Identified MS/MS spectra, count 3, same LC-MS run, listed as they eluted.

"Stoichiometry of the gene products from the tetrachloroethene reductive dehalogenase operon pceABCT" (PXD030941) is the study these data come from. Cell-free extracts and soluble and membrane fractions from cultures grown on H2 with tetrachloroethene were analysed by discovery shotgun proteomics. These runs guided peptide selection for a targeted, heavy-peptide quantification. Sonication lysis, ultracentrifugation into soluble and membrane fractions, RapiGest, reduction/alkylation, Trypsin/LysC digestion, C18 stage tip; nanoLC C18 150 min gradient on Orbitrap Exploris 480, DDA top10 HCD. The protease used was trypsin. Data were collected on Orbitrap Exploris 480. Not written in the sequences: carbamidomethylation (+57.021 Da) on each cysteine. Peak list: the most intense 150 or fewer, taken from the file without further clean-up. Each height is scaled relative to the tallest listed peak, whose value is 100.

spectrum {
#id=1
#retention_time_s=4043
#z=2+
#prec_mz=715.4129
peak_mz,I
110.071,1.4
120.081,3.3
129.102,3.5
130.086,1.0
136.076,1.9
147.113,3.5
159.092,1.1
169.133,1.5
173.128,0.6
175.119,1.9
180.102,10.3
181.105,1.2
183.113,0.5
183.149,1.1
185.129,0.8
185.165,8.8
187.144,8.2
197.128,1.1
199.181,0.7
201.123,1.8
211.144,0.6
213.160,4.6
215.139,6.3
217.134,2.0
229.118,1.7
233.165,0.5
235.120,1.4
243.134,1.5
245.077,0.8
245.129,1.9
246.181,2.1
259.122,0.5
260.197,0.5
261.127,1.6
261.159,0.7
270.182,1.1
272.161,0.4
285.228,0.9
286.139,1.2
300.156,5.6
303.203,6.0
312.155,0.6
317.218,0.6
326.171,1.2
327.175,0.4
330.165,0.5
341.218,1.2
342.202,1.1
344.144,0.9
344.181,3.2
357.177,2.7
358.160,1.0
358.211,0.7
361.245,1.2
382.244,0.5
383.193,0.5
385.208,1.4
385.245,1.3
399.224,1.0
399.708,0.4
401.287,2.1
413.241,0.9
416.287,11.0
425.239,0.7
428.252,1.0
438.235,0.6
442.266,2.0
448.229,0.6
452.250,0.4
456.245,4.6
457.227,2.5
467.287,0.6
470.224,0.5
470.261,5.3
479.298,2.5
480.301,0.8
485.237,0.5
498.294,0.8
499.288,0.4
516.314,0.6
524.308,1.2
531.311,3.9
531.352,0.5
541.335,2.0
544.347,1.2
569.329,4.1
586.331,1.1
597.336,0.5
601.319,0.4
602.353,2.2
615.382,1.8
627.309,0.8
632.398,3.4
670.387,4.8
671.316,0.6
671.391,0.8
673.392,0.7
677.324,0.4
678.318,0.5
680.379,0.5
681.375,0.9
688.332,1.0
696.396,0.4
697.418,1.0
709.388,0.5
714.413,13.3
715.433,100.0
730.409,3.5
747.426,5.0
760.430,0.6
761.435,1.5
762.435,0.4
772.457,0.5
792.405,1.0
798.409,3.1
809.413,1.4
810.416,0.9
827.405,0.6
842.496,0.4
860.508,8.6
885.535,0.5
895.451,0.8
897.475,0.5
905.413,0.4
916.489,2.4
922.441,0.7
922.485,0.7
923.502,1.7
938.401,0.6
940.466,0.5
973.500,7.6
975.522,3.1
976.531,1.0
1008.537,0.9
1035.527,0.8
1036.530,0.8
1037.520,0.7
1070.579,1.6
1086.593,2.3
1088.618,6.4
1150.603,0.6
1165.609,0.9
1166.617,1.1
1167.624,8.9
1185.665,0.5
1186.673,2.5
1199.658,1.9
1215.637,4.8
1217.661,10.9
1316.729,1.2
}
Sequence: IVEDIIDTGLTLK (confident, 99%)
Ion assignments: y(1)-H2O = 129.102; y(1)-NH3 = 130.086; y(1) = 147.113; a(2) = 185.165; b(2) = 213.160; y(2) = 260.197; int. TGL = 272.161; int. IDT-H2O = 312.155; int. IDT = 330.165; b(3) = 342.202; int. VED = 344.144; int. EDI = 358.160; y(3) = 361.245; int. GLTL = 385.245; b(4) = 457.227; y(5) = 531.352; y(6) = 632.398; y(7) = 747.426; y(8)-H2O = 842.496; y(8) = 860.508; y(10) = 1088.618; y(11)-H2O = 1199.658; y(11) = 1217.661; y(12) = 1316.729

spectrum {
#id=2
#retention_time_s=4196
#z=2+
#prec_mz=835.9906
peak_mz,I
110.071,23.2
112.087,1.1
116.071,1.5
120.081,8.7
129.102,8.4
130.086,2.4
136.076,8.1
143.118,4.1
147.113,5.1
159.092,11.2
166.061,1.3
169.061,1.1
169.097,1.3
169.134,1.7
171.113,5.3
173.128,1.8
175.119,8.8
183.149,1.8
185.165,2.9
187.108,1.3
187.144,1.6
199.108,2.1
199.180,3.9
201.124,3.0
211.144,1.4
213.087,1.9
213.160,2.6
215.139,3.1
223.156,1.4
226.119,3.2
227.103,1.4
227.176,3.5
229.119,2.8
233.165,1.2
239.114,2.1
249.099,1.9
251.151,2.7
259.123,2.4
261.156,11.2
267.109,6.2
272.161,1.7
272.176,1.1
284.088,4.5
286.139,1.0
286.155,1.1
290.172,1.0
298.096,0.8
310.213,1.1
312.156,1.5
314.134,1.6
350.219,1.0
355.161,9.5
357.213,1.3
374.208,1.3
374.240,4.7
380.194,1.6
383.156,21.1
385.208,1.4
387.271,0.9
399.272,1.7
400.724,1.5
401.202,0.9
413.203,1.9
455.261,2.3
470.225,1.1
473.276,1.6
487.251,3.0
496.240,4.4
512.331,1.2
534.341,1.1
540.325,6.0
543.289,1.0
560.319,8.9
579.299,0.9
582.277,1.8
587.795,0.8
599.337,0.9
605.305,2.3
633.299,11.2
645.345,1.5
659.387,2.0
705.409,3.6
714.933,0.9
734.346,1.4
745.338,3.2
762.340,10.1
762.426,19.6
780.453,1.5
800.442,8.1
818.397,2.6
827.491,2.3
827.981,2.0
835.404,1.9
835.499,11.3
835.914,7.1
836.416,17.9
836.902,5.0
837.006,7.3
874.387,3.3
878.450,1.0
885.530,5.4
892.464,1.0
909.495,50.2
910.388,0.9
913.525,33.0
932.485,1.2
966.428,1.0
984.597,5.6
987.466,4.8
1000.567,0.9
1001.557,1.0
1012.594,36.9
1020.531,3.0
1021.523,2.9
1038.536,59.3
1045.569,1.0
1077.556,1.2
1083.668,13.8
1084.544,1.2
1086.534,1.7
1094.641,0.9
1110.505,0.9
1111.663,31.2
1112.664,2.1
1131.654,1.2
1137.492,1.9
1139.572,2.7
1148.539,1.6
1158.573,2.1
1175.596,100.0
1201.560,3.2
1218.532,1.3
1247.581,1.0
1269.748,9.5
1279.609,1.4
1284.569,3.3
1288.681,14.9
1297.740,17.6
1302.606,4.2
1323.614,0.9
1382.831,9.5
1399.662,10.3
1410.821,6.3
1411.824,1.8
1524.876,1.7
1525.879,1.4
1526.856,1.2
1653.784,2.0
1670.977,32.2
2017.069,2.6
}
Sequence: RQVGVPYIVVWLNK (confident, 99%)
Ion assignments: imm(R-NH3) = 112.087; y(1)-H2O = 129.102; y(1)-NH3 = 130.086; imm(Y) = 136.076; y(1) = 147.113; imm(W) = 159.092; y(2) = 261.156; y(3)-NH3 = 357.213; int. PYI = 374.208; y(3) = 374.240; b(7)(2+) = 400.724; int. VPYI = 473.276; a(5) = 512.331; b(5) = 540.325; y(4)-NH3 = 543.289; y(4) = 560.319; y(5) = 659.387; b(7) = 800.442; a(8) = 885.530; b(8) = 913.525; a(9) = 984.597; b(9) = 1012.594; a(10) = 1083.668; b(10)-NH3 = 1094.641; b(10) = 1111.663; b(10) M+1 = 1112.664; y(9) = 1131.654; a(11) = 1269.748; b(11) = 1297.740; a(12) = 1382.831; b(12) = 1410.821; b(12) M+1 = 1411.824; b(13) = 1524.876; b(13) M+1 = 1525.879; parent = 1670.977

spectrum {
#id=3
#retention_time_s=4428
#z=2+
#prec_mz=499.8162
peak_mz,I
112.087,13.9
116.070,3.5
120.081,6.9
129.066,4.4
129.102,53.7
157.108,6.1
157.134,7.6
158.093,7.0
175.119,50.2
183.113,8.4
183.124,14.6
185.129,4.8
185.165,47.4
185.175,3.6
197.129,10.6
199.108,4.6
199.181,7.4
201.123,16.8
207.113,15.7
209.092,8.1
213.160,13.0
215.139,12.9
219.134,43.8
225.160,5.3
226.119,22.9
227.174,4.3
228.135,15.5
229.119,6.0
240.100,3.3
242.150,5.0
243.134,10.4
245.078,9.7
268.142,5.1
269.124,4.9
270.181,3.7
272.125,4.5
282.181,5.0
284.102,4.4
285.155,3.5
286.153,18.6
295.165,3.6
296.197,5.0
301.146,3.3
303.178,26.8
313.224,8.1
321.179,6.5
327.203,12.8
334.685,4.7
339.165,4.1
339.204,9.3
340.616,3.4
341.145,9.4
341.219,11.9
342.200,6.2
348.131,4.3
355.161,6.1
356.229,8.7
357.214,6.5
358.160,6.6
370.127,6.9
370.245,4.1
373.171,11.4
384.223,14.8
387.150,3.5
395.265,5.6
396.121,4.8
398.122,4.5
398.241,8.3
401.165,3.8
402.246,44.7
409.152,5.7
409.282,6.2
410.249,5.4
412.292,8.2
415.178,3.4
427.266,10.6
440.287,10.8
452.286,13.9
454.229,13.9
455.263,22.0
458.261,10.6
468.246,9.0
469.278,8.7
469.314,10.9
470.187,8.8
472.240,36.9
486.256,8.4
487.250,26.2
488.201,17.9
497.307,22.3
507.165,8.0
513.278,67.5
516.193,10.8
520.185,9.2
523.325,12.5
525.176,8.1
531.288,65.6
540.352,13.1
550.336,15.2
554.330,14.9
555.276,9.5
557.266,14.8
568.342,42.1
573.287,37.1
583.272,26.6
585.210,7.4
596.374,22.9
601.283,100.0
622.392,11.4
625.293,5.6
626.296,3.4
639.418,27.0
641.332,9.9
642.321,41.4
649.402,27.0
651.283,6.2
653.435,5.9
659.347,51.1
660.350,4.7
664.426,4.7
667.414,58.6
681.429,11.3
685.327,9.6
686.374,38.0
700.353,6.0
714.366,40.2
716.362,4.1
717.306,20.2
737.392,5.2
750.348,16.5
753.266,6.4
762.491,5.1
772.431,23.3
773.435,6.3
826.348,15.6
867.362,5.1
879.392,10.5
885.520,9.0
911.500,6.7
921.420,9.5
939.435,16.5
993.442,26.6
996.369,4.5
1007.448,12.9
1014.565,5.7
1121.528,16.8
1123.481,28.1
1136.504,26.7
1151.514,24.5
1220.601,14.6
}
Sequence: VLGGLGVAILS (probable, 90%)
Ion assignments: a(2) = 185.165; y(2)-H2O = 201.123; b(2) = 213.160; y(2) = 219.134; b(3) = 270.181; b(4) = 327.203; a(5) = 412.292; b(5) = 440.287; a(6) = 469.314; b(6) = 497.307; b(7) = 596.374; a(8) = 639.418; b(8)-H2O = 649.402; b(8) = 667.414; b(9)-H2O = 762.491